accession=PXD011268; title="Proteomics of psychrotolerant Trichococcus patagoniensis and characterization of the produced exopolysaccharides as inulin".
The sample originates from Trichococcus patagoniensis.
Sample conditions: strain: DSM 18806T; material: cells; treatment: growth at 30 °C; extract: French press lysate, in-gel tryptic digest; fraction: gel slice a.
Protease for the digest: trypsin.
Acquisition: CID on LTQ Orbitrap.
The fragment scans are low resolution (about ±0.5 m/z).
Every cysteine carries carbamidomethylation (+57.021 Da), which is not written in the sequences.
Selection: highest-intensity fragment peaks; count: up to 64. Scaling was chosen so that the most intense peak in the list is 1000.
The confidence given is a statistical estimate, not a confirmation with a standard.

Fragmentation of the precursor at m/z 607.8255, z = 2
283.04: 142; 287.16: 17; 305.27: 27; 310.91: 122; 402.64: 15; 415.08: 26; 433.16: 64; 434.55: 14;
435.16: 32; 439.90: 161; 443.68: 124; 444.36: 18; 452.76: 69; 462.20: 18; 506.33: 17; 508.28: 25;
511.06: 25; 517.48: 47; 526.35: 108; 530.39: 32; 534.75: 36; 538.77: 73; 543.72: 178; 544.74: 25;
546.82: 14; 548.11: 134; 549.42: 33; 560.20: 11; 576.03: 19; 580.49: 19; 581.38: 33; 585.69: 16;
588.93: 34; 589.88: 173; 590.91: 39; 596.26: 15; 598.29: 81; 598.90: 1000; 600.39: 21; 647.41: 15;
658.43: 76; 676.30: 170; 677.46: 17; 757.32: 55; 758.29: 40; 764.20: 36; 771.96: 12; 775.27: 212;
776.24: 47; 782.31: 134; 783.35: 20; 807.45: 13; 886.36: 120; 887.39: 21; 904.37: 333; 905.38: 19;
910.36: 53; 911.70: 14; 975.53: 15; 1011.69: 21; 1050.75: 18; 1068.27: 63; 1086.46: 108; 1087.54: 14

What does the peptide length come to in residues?
The peptide has 10 residues.

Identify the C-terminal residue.
K (lysine).

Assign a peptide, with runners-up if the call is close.
YFEVKDKTGK [almost certain, 99%]

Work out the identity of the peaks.
433.16 is y4; 548.11 is y5; 676.30 is y6; 775.27 is y7; 904.37 is y8; 452.76 is y8^2; 526.35 is y9^2; 310.91 is b2; 439.90 is b3; 782.31 is b6; 910.36 is b7; 1068.27 is b9; 415.08 is y4-H2O; 757.32 is y7-H2O; 886.36 is y8-H2O; 443.68 is y8-H2O^2; 764.20 is b6-H2O; 283.04 is a2; 511.06 is a4; 598.90 is p-H2O^2; 677.46 is y6 isotope; 776.24 is y7 isotope; 783.35 is b6 isotope; 905.38 is y8 isotope

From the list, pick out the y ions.
y4, y5, y6, y7, y8 and y9.

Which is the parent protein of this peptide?
Glycine--tRNA ligase beta subunit (glyS, A0A2T5IKB5), residues 283 to 292.

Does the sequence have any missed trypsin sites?
The chain stayed uncut after K5 and K7, which makes 2.

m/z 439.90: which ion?
Peak m/z 439.90 -> b3: the first 3 residues (YFE), charge 1+.